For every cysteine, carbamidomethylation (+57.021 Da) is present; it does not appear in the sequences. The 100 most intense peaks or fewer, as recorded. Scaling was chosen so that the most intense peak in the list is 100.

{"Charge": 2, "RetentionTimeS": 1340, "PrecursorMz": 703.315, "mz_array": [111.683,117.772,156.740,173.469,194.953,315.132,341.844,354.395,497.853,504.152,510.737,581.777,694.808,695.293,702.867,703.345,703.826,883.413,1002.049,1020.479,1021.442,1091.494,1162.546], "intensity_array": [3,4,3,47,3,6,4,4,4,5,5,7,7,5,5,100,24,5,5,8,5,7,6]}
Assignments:
y7 883.413
y8 1020.479
y8++ 510.737
y9 1091.494
y10 1162.546
y10++ 581.777
b3 315.132
precursor-NH3++ 694.808
Best hit: NEAAHDVEEYTK
P(correct): 0.90
Modifications: none
Chemical formula: C59H88N16O24
Cleavages seen: 4 of 11
Source protein: V-type proton ATPase subunit G (vma10, B6JXY7)
Protein positions: 39-50
Organism: Schizosaccharomyces japonicus

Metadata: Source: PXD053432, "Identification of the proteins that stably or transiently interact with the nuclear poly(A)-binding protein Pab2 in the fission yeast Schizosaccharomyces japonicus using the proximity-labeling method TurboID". The origin of the sample is Schizosaccharomyces japonicus. Conditions of this sample: material: vegetative cells; genotype: Pab2-TurboID fusion; treatment: bait: Pab2-TurboID proximity labeling; extract: streptavidin enrichment of biotinylated proteins. Proteolysis: trypsin. Measured on Orbitrap Fusion (HCD).